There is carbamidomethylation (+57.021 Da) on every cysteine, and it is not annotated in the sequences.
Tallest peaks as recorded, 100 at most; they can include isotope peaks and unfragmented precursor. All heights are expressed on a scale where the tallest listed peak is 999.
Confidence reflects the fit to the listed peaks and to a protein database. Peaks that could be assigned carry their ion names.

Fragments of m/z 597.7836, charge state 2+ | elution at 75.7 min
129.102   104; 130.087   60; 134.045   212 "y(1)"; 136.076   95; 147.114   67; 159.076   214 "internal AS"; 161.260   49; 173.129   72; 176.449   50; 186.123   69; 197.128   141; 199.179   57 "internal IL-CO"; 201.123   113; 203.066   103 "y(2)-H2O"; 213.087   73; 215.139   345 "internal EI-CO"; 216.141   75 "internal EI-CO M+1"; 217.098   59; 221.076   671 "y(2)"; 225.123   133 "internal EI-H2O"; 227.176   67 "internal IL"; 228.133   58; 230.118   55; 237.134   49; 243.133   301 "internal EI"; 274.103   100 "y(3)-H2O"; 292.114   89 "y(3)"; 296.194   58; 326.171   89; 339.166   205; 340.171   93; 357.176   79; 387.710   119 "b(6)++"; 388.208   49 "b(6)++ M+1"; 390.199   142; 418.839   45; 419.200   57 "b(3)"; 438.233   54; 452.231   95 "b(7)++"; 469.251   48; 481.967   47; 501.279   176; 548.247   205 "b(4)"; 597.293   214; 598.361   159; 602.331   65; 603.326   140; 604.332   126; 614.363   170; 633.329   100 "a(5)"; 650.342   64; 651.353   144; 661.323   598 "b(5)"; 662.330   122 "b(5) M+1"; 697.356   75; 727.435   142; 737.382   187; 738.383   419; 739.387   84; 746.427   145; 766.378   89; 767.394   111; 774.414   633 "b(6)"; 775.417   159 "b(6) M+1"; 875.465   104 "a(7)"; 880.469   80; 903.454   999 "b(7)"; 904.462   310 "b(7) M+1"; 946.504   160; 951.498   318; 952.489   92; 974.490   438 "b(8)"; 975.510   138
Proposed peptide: RFDEILEASD (99%)
Modifications: none
Elemental formula: C51H79N13O20
Theoretical neutral mass: 1193.5564 Da
Precursor error: -3.2 ppm
Share of listed intensity explained: 55%
Backbone bonds with an ion: 7 of 9
Order not shown by the fragments: R1-D3

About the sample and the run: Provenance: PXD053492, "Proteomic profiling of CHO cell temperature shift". Organism of origin: Cricetulus griseus. The sample: strain: CHO-K1 (monoclonal antibody producing); material: cells; medium: SFM-II; treatment: 37 °C (no shift). The protease here was trypsin. These are HCD spectra acquired on Orbitrap Eclipse.